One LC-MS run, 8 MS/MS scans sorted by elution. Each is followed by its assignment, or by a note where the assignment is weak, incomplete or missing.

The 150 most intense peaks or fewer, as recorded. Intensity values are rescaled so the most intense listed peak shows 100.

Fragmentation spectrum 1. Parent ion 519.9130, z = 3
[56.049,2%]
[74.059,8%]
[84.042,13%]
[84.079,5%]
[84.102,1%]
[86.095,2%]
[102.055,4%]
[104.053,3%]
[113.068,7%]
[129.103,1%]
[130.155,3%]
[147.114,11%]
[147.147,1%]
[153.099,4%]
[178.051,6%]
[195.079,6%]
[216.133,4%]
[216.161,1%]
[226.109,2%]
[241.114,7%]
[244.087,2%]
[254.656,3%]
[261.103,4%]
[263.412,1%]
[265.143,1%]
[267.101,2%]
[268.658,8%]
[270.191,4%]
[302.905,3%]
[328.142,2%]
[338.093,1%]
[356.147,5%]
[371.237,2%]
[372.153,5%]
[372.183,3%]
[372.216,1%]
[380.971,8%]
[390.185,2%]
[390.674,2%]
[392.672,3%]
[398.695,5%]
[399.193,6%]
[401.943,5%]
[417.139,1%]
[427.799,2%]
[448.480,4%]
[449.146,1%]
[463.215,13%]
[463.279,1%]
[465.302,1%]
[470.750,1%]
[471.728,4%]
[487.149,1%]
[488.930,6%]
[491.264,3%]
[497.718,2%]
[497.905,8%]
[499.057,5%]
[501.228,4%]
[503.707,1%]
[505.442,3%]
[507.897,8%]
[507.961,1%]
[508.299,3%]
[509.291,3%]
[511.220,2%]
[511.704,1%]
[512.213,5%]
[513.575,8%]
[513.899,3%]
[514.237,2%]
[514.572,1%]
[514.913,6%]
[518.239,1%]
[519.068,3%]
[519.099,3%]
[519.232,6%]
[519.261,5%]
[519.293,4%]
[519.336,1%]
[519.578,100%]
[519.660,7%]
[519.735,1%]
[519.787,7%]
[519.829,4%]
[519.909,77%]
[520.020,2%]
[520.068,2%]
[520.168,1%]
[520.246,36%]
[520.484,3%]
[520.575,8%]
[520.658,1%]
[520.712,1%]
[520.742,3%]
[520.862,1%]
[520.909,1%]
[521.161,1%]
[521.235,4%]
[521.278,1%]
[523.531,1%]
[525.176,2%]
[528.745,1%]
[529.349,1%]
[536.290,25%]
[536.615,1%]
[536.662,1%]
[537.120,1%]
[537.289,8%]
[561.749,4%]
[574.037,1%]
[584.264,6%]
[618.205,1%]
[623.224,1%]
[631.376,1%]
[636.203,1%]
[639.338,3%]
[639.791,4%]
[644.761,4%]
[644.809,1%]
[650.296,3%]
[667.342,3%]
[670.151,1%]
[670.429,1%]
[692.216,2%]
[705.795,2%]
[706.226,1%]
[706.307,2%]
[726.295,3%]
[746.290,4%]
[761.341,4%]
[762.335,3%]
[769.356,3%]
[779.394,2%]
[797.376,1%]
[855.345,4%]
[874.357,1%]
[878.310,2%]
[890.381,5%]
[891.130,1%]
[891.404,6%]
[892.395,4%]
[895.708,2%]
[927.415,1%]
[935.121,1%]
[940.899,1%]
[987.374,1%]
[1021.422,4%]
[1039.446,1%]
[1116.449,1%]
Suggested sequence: LREHMEENQQDK at M+1 (secure)
Calculated mass: 1555.7049 Da | Intensity explained: 37%
Assignments:
- y1++, 74.059
- imm. K-NH3, 84.079
- imm. L/I, 86.095
- imm. E, 102.055
- imm. M, 104.053
- y1-H2O, 129.103
- y1, 147.114
- b2, 270.191
- a3, 371.237
- ENQ internal, 372.153
- y3-H2O, 372.183
- b6-NH3++, 390.185
- b6++, 398.695
- b6++ iso1, 399.193
- b7++, 463.215
- y4-NH3, 501.228
- a4, 508.299
- y8++, 511.220
- p-H2O+++, 513.575
- p-NH3+++, 513.899
- p-NH3+++ iso1, 514.237
- p-NH3+++ iso2, 514.572
- p+++, 519.578
- b4, 536.290
- b9++, 584.264
- a5, 639.338
- b10-NH3++, 639.791
- b5-NH3, 650.296
- b5, 667.342
- b11++, 705.795
- y6, 761.341
- y7, 890.381
- y8, 1021.422
- b8, 1039.446

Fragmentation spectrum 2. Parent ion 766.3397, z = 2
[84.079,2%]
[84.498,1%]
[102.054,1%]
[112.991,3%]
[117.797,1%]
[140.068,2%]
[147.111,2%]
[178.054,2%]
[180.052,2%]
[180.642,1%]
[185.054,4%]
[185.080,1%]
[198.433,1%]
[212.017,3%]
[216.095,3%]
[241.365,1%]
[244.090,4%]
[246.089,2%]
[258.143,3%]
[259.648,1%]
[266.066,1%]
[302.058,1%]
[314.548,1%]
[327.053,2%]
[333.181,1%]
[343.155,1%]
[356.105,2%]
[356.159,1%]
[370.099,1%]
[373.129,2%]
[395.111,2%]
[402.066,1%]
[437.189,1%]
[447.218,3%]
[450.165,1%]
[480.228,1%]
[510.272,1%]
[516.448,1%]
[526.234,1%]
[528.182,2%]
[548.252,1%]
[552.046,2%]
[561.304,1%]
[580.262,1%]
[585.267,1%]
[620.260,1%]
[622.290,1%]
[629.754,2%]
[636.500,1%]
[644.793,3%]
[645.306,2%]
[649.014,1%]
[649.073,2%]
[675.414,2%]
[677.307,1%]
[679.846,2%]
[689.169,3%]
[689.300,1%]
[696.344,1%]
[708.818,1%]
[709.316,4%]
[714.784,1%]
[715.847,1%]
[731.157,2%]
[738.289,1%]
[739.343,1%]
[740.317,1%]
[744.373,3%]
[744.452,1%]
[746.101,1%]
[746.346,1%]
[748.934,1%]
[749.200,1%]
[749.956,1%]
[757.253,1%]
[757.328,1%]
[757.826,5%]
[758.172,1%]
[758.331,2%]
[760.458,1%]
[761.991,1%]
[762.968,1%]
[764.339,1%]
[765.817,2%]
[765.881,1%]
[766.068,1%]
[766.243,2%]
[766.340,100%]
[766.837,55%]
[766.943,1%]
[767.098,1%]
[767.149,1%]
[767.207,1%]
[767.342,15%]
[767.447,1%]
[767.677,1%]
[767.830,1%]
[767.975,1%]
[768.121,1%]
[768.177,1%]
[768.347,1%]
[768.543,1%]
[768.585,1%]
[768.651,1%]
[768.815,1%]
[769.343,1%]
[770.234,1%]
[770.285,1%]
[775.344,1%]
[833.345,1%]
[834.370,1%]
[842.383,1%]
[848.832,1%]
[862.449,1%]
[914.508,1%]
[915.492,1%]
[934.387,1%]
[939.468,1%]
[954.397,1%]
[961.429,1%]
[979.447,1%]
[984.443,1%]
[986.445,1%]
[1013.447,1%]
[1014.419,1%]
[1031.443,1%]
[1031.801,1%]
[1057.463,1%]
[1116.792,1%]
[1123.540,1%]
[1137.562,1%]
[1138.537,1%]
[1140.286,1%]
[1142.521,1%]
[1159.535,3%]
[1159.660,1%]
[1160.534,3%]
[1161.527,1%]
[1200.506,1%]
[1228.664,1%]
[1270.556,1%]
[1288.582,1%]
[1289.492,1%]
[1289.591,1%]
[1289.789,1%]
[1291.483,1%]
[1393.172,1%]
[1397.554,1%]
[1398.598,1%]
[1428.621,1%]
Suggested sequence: NEEPTYVVMNGEK, carrying a sodium ion in place of a proton (+21.982 Da) at an undetermined site (probable)
Assignments:
- imm. K-NH3, 84.079
- imm. E, 102.054
- y1, 147.111
- a2, 216.095
- b2, 244.090
- y2-H2O, 258.143
- y3, 333.181
- b3, 395.111
- y4, 447.218
- y11++, 644.793
- y12++, 709.316
- p-H2O++, 757.328
- p-NH3++, 757.826
- p-NH3++ iso1, 758.331
- p++, 766.340
- p++ iso1, 766.837
- y8, 939.468
- b8, 954.397
- y10, 1137.562
- y11-H2O, 1270.556
- y11, 1288.582
- y11 iso1, 1289.591

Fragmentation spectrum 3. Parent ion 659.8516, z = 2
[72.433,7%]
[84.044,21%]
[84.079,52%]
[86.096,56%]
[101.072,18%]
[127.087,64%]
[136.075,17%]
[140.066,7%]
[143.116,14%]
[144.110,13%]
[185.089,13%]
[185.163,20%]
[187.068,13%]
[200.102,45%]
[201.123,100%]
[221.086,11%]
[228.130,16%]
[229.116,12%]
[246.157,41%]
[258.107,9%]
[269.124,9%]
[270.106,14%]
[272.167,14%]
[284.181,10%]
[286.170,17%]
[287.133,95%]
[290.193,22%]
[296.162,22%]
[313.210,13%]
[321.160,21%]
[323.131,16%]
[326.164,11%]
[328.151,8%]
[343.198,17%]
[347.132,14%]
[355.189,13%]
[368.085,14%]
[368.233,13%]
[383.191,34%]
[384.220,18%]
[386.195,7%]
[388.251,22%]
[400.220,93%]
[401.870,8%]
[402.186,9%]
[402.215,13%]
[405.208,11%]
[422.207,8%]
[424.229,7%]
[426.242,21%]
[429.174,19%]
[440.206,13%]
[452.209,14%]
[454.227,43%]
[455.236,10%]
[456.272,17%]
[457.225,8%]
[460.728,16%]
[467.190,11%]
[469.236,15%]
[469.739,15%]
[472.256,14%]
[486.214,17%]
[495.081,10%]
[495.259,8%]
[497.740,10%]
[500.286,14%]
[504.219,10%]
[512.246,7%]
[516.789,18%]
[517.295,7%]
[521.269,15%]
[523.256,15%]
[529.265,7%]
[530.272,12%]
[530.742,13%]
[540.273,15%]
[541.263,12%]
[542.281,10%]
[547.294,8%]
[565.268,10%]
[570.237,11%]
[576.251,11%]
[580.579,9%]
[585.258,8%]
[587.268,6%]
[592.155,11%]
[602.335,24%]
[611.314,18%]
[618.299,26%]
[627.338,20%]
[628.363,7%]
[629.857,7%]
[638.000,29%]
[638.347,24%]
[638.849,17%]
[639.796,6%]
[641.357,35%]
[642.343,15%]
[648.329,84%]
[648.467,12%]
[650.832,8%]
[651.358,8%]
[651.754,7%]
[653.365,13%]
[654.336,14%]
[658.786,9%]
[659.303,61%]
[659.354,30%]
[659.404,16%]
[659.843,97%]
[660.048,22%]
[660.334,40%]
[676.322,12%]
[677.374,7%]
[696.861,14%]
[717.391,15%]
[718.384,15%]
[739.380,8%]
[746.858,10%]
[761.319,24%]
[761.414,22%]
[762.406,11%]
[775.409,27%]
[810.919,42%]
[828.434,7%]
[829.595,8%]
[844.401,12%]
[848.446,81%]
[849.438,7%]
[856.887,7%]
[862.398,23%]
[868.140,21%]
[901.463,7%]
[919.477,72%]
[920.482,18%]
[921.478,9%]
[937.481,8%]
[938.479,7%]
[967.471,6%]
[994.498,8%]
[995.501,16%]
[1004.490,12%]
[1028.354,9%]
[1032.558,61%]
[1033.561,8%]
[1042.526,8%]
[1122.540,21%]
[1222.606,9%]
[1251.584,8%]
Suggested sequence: DK[+43.0058]LASLGSVTER (favoured); [+43.0058]-DKLASLGSVTER (outside chance)
The doubt is over which residue is modified.
Assignments for the leading candidate:
- imm. E-H2O, 84.044
- imm. L/I, 86.096
- b2-H2O, 269.124
- b2-NH3, 270.106
- b2, 287.133
- b3-NH3, 383.191
- b3, 400.220
- y3, 405.208
- b4-NH3, 454.227
- y10++, 516.789
- y10++ iso1, 517.295
- b5-H2O, 540.273
- b5-NH3, 541.263
- y11++, 602.335
- y6, 648.329
- p-H2O++, 650.832
- b6-H2O, 653.365
- b6-NH3, 654.336
- y7, 761.414
- y8, 848.446
- y9-H2O, 901.463
- y9, 919.477
- y9 iso1, 920.482
- y9 iso2, 921.478
- y10, 1032.558
- y10 iso1, 1033.561

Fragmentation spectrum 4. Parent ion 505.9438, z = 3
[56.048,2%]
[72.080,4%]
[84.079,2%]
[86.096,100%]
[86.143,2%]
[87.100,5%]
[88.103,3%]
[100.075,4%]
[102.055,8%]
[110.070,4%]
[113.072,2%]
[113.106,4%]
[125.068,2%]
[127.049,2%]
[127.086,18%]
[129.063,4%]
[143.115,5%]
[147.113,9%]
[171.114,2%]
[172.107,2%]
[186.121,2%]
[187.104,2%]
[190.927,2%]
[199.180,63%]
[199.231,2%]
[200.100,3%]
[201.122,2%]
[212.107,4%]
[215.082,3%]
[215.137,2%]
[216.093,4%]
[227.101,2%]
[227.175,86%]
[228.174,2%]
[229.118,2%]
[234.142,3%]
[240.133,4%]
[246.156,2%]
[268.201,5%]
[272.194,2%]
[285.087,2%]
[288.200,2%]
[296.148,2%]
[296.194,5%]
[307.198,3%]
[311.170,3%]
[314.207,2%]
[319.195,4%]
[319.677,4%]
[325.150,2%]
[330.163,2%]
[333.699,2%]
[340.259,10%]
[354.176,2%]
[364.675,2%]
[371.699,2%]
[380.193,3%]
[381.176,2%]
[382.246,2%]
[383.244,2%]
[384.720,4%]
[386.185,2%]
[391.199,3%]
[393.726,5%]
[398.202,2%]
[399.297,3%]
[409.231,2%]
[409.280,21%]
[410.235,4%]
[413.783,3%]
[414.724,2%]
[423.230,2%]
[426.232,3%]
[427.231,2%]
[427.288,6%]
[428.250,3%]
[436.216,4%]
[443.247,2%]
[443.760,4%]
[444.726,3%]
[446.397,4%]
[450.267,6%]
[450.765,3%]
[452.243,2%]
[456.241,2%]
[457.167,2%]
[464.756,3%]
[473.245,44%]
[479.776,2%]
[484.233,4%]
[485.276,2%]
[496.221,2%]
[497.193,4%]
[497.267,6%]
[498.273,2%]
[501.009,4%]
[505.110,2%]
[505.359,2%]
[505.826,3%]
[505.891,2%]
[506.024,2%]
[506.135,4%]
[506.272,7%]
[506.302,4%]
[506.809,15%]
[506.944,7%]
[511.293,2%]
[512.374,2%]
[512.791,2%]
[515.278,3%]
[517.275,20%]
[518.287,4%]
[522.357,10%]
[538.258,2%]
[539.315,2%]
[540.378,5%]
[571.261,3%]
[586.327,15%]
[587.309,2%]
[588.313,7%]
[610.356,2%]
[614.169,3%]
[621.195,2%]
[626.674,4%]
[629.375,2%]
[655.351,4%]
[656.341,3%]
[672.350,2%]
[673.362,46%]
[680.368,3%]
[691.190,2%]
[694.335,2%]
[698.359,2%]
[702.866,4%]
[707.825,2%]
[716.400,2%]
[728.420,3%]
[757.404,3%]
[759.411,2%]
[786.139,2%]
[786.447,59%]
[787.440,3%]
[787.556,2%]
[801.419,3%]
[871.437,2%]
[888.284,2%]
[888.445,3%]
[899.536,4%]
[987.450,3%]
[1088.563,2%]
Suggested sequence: LGASVSIEK[+43.0058]APWSK (probable)
Calculated mass: 1514.8093 Da | Intensity explained: 28%
Assignments:
- imm. V, 72.080
- imm. L/I, 86.096
- imm. L/I iso1, 87.100
- imm. E, 102.055
- a2, 143.115
- y1, 147.113
- b2, 171.114
- y2, 234.142
- b4-H2O, 311.170
- SIE internal, 330.163
- y6-NH3++, 371.699
- b5-H2O, 410.235
- b5, 428.250
- y7-NH3++, 436.216
- y7++, 444.726
- b9-NH3++, 456.241
- b9++, 464.756
- b6-H2O, 497.267
- b6-H2O iso1, 498.273
- b6, 515.278
- y4, 517.275
- y5, 588.313
- b7-H2O, 610.356
- y12++, 673.362
- b8, 757.404
- y6, 759.411
- y7-NH3, 871.437
- y7, 888.445
- y9, 1088.563

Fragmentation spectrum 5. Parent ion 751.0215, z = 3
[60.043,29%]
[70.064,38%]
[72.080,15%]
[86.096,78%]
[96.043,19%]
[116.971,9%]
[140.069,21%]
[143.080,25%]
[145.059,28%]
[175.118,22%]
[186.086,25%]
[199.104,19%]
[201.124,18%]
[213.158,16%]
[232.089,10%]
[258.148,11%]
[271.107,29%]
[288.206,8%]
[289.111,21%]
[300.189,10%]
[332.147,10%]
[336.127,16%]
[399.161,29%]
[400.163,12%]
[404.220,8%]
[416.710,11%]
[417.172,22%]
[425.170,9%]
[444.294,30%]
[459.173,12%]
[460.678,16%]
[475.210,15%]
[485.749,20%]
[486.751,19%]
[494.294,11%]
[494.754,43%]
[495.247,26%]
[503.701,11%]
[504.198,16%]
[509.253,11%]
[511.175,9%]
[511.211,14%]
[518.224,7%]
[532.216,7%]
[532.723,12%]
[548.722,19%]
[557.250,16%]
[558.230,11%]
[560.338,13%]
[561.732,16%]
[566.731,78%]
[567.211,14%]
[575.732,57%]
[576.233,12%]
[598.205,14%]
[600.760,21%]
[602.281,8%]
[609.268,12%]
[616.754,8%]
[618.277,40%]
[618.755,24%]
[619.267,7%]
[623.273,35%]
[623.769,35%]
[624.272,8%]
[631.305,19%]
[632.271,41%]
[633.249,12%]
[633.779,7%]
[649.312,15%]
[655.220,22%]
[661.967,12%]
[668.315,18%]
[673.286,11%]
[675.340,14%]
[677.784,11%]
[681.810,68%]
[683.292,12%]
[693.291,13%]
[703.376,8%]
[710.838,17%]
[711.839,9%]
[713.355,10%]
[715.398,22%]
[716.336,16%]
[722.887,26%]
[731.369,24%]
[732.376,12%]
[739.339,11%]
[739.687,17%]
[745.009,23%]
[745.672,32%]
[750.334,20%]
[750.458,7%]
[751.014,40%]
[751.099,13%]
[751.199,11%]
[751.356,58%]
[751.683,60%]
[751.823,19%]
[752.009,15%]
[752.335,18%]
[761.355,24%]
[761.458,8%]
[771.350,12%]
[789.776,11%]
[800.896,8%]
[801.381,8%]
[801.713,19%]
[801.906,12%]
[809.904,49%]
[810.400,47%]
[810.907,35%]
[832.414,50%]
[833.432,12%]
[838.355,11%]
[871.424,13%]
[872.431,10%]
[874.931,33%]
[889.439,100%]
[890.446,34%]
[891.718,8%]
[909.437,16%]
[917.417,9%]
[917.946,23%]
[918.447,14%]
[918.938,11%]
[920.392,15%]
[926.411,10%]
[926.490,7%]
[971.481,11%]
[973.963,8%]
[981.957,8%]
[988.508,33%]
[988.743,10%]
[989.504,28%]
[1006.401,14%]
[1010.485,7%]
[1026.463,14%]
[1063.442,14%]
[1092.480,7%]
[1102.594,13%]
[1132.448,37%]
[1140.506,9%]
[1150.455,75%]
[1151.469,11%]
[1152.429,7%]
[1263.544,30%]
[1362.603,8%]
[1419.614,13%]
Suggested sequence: SGSGQSEPPVDSIVGTGDDGIVR and a sodium ion in place of a proton (+21.982 Da), position not fixed by the fragments (probable)
Assignments:
- imm. S, 60.043
- imm. P, 70.064
- imm. V, 72.080
- imm. L/I, 86.096
- b2, 145.059
- y1, 175.118
- GQ internal, 186.086
- SI internal, 201.124
- IV internal, 213.158
- b3, 232.089
- b4-H2O, 271.107
- b4, 289.111
- SIV internal, 300.189
- b5-H2O, 399.161
- b5-H2O iso1, 400.163
- y8++, 416.710
- b5, 417.172
- y4, 444.294
- y10-H2O++, 485.749
- y10++, 494.754
- b6, 504.198
- PPVD[+21.9819]S internal, 518.224
- PPVD[+21.9819]SI internal, 631.305
- b7, 633.249
- y7-H2O, 713.355
- y7, 731.369
- y7 iso1, 732.376
- p-H2O+++, 745.009
- p+++, 751.014
- y16-H2O++, 800.896
- y16-NH3++, 801.381
- y16++, 809.904
- y16++ iso1, 810.400
- y16++ iso2, 810.907
- y8, 832.414
- y9-H2O, 871.424
- y9-H2O iso1, 872.431
- y9, 889.439
- y9 iso1, 890.446
- y18-NH3++, 909.437
- y18++, 917.946
- y18++ iso1, 918.447
- b10, 926.411
- y10-NH3, 971.481
- y19++, 981.957
- y10, 988.508
- y10 iso1, 989.504
- y20++, 1010.485
- b11, 1063.442
- b12-H2O, 1132.448
- b12, 1150.455
- b13, 1263.544
- b14, 1362.603
- b15, 1419.614

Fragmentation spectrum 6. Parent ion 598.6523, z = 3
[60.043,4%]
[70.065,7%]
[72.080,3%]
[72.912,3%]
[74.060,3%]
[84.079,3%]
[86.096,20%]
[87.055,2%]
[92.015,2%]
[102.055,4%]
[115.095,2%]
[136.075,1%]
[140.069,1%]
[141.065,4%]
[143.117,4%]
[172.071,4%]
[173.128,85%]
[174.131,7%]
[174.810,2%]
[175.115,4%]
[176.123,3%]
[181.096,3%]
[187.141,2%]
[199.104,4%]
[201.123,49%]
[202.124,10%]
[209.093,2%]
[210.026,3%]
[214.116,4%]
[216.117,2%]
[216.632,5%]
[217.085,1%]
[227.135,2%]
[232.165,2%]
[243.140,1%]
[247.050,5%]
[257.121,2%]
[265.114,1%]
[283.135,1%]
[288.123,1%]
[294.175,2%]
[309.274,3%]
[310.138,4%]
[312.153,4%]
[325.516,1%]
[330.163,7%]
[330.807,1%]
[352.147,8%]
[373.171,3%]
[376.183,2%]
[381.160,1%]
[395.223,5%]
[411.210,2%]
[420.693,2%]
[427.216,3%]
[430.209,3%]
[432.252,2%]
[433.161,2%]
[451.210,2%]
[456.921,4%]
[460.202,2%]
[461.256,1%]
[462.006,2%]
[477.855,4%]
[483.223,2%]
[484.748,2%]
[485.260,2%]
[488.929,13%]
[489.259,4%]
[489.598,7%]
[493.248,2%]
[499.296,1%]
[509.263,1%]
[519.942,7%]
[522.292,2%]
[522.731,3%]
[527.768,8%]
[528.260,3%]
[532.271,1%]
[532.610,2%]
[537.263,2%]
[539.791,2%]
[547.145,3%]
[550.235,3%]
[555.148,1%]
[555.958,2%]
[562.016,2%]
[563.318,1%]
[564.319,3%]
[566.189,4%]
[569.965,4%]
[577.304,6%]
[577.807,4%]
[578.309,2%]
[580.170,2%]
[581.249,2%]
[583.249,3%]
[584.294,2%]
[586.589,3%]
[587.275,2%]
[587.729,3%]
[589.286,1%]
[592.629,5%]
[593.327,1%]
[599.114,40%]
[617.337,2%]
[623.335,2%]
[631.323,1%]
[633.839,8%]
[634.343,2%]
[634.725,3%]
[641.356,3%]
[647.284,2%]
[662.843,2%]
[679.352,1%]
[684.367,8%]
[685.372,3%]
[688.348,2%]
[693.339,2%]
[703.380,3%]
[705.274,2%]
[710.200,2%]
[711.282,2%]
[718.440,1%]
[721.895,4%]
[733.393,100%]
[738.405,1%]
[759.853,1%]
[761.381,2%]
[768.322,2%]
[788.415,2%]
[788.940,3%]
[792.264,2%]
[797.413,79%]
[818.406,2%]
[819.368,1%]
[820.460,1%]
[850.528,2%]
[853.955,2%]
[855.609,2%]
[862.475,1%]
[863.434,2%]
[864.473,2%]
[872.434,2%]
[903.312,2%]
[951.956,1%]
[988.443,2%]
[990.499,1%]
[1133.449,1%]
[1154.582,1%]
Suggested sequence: no reliable match

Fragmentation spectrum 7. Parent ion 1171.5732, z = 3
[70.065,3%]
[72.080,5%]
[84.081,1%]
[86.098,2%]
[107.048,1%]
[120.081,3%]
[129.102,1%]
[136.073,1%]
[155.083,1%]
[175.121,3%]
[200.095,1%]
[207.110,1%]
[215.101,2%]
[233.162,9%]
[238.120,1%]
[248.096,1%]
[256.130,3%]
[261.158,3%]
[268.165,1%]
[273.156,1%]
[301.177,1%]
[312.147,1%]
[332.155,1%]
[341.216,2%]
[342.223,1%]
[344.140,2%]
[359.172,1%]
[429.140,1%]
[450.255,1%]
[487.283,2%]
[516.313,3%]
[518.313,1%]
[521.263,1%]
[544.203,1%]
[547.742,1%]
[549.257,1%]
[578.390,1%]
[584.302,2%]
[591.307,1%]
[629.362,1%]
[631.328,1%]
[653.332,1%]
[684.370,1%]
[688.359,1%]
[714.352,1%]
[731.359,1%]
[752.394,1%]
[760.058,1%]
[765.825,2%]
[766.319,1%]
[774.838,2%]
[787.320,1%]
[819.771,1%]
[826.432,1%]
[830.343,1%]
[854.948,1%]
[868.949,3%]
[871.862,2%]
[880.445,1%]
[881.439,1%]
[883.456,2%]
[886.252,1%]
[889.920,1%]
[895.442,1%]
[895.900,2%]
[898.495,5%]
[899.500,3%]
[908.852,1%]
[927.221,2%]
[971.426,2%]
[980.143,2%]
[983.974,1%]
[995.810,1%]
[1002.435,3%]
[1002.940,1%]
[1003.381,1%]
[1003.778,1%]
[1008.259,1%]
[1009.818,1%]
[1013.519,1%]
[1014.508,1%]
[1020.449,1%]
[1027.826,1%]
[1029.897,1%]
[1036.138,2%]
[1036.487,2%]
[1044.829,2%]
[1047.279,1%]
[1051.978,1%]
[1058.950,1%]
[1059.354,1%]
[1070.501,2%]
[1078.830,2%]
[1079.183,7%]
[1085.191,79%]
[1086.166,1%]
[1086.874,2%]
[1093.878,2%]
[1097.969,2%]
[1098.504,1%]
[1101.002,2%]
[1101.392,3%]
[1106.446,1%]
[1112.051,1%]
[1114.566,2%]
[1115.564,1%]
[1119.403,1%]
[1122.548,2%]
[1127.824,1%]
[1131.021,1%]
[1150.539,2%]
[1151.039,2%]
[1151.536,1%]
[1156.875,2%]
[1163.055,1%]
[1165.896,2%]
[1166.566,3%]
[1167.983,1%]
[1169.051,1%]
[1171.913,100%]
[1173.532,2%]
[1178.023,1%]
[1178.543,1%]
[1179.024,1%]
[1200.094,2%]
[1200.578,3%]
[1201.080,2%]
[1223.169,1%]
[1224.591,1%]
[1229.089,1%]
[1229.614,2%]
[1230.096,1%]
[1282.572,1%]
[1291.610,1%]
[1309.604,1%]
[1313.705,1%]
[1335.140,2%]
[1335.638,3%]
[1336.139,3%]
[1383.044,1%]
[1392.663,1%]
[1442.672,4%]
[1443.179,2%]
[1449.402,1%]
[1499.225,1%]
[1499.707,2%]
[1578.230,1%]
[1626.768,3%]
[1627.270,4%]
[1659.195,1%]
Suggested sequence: FIPGTLTNPDYAGYIEPDVVVVTDPIGDAQAVK + a calcium ion in place of two protons (+37.947 Da) (site open) (uncertain)
Assignments:
- imm. P, 70.065
- imm. V, 72.080
- imm. K-NH3, 84.081
- imm. L/I, 86.098
- imm. F, 120.081
- y1-H2O, 129.102
- imm. Y, 136.073
- a2, 233.162
- PGT internal, 256.130
- b2, 261.158
- IPG internal, 268.165
- y5, 516.313
- PGTLTN internal, 584.302
- b6, 629.362
- y7, 688.359
- b8-H2O, 826.432
- y9, 898.495
- y9 iso1, 899.500
- y10, 1013.519
- y21++, 1112.051
- y11, 1114.566
- y11 iso1, 1115.564
- y32+++, 1122.548
- p-NH3+++, 1165.896
- y23++, 1229.089
- y25++, 1335.140
- y25++ iso1, 1335.638
- y25++ iso2, 1336.139
- y27++, 1442.672
- y27++ iso1, 1443.179
- y28++, 1499.225
- y31++, 1626.768
- y31++ iso1, 1627.270

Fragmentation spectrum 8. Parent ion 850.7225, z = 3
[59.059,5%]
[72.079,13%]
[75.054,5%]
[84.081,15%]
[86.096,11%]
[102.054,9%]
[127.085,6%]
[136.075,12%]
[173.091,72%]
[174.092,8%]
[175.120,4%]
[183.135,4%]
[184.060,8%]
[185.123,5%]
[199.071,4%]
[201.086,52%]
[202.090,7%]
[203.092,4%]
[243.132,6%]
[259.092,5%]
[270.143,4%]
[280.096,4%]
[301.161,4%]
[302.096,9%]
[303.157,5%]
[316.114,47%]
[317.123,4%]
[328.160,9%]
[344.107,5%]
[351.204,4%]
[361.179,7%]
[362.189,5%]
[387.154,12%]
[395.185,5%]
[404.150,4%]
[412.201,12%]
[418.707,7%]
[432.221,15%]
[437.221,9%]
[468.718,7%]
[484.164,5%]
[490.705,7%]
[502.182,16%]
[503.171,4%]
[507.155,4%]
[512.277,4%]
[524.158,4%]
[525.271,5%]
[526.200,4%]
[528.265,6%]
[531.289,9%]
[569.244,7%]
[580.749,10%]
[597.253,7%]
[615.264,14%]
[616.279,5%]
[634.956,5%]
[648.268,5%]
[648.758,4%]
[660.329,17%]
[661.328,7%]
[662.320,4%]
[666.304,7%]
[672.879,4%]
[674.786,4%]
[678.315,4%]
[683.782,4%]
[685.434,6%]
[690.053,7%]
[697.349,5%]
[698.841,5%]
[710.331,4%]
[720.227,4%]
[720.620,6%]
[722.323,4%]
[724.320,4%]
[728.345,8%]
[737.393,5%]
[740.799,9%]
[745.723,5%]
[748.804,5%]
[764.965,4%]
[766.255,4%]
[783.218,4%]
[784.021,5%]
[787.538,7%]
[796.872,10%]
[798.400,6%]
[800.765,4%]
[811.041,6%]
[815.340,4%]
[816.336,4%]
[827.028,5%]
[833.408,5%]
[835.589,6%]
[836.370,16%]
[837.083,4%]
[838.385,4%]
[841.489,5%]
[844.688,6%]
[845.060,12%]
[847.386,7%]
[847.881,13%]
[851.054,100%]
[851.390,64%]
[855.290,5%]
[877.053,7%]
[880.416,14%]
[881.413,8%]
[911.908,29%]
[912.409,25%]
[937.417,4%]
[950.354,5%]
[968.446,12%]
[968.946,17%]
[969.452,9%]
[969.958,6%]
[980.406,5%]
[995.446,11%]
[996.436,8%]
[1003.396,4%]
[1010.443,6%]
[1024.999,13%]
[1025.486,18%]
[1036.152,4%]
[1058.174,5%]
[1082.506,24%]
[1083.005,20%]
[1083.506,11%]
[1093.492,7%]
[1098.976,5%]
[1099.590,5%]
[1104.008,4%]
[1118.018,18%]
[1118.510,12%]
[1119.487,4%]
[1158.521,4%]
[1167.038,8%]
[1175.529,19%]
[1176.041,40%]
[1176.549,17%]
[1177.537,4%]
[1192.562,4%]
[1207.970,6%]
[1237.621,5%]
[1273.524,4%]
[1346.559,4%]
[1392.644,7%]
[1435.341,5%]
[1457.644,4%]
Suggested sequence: AEDADLLETILADYDGYEVAGER + a sodium ion in place of a proton (+21.982 Da) (site open) (probable)
Assignments:
- imm. V, 72.079
- imm. L/I, 86.096
- imm. E, 102.054
- imm. Y, 136.075
- a2, 173.091
- a2 iso1, 174.092
- y1, 175.120
- b2, 201.086
- b2 iso1, 202.090
- DAD internal, 302.096
- b3, 316.114
- y3, 361.179
- b4, 387.154
- y7++, 412.201
- y4, 432.221
- b5-H2O, 484.164
- b5, 502.182
- y5, 531.289
- b6-H2O, 597.253
- b6, 615.264
- y6, 660.329
- y6 iso1, 661.328
- b7-H2O, 710.331
- b7, 728.345
- p-NH3+++, 845.060
- y8, 880.416
- y8 iso1, 881.413
- y16++, 911.908
- y16++ iso1, 912.409
- y17++, 968.446
- y17++ iso1, 968.946
- y17++ iso2, 969.452
- y17++ iso3, 969.958
- b9, 980.406
- y9, 995.446
- y18++, 1024.999
- y19++, 1082.506
- y19++ iso1, 1083.005
- y19++ iso2, 1083.506
- b10, 1093.492
- y20++, 1118.018
- y20++ iso1, 1118.510
- y10, 1158.521
- y21-NH3++, 1167.038
- y21++, 1175.529
- y11, 1273.524
- b13, 1392.644
- y13, 1457.644

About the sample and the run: Species sampled: Haloferax mediterranei ATCC 33500. Conditions of this sample: strain: R-4 (ATCC 33500); material: membrane fraction (detergent micelles); genotype: wild type; treatment: anaerobic with 50 mM nitrate (denitrifying); time: 6 days anaerobic incubation; medium: 20% salt water with 0.5% yeast extract; extract: Triton X-100 solubilised membrane proteins; method: reversed-phase peptide LC, positive ESI QTOF, Auto MS/MS. The digestion used trypsin. Fragmented using CID.